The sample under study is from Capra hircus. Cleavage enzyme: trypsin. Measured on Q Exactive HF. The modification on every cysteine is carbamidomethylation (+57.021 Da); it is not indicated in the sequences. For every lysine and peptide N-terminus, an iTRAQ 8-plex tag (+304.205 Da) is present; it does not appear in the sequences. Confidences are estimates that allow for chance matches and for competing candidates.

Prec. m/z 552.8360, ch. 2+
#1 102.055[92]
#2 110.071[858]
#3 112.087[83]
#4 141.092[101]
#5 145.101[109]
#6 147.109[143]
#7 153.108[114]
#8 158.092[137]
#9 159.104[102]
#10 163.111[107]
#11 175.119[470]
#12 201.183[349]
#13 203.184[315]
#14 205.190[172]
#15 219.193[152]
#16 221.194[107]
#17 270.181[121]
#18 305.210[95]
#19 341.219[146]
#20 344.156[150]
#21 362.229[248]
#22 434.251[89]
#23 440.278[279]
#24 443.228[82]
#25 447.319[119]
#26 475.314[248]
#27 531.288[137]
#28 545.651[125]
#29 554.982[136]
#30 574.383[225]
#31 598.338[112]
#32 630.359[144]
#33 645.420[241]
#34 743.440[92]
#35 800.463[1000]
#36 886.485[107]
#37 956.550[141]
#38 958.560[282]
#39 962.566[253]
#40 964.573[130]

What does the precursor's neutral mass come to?
Mass (neutral) 1103.657 Da, computed as (m/z − 1.00728) × 2.

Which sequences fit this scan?
GLVAVGER (secure, 99%)

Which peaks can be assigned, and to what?
y1 (175.119) | y5 (531.288) | y6 (630.359) | y7 (743.440) | b1 (362.229) | b2 (475.314) | b3 (574.383) | b4 (645.420) | y1-17 (158.092) | y3-17 (344.156) | y4-17 (443.228) | a2 (447.319) | internal-VAV (270.181) | imm E (102.055) | imm R-17 (112.087) | tag ion (305.210)

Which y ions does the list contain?
y1, y5, y6 and y7.

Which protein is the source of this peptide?
Protein SON (SON, A0A452FNB8), residues 2339 to 2346; it is shared, with other genes numbering 1.